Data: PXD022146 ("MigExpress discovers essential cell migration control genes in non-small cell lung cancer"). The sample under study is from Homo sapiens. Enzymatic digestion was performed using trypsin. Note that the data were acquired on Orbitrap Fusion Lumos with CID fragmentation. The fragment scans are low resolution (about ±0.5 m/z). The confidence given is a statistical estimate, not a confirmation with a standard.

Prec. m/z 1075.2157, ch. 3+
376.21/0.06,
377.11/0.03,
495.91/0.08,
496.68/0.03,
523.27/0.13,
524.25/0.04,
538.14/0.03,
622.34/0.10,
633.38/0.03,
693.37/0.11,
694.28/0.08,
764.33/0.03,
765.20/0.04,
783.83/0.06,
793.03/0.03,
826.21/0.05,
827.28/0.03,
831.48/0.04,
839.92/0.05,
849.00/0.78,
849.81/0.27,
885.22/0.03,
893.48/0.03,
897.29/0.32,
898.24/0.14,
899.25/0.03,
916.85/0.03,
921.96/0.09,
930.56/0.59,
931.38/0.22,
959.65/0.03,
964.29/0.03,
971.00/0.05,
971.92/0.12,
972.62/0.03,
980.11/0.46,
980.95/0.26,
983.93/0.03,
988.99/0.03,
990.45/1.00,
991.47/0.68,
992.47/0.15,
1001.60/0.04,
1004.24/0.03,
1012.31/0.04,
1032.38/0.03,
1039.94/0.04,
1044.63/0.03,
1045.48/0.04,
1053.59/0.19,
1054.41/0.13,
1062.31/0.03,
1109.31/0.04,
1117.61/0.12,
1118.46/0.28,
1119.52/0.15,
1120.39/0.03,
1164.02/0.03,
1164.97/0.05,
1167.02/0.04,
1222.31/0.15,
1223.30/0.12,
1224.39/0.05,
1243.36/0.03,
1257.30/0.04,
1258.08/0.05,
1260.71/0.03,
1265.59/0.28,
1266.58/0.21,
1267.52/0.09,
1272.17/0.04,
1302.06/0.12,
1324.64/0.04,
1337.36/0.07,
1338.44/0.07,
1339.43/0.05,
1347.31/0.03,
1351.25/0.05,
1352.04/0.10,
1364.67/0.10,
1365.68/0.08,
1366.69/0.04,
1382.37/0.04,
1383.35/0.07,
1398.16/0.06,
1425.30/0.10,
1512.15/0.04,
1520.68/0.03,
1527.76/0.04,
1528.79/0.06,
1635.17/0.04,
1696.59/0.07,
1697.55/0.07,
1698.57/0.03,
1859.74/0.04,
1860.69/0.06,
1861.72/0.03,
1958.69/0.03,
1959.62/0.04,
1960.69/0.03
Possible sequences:
1. [TMT6plex]-FDC[Carbamidomethyl]SSAPDIC[Carbamidomethyl]SNLYVFQPSLAVFK[TMT6plex], 99%
PTMs: a TMT 6/10/11-plex tag on the N-terminus, carbamidomethylation on C3, carbamidomethylation on C10 and a TMT 6/10/11-plex tag on K24
Monoisotopic mass: 3222.6135 Da
Error: +3.6 ppm
Intensity explained: 66%
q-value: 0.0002
Protein's organism: Homo sapiens
Neutral mass: 3222.625 Da
Order taken from the database: F1-S5, P7-D8, S11-L13, S19-L20
Assigned peaks:
m/z 990.45: y7
m/z 849.00: b13++
m/z 991.47: y7 isotope
m/z 930.56: b14++
m/z 980.11: b15++
m/z 897.29: b6
m/z 1118.46: y8
m/z 1265.59: y9
m/z 1266.58: y9 isotope
m/z 1053.59: b16++
m/z 1222.31: b9
m/z 1119.52: y8 isotope
m/z 898.24: b6 isotope
m/z 523.27: y2
m/z 1302.06: b21++
m/z 1223.30: b9 isotope
m/z 1117.61: b17++
m/z 693.37: y4
m/z 622.34: y3
m/z 1364.67: y10
m/z 495.91: y7++
m/z 1365.68: y10 isotope
m/z 1697.55: b13 isotope
m/z 1696.59: b13
m/z 376.21: y1
m/z 1351.25: b22++
m/z 826.21: b5
m/z 524.25: y2 isotope
m/z 1527.76: y11
m/z 1959.62: b15 isotope
m/z 1109.31: b8
m/z 1859.74: b14
m/z 1382.37: b10
m/z 1001.60: y15++
m/z 893.48: y6
m/z 764.33: y11++
m/z 1958.69: b15
m/z 1164.02: y18++
m/z 827.28: b5 isotope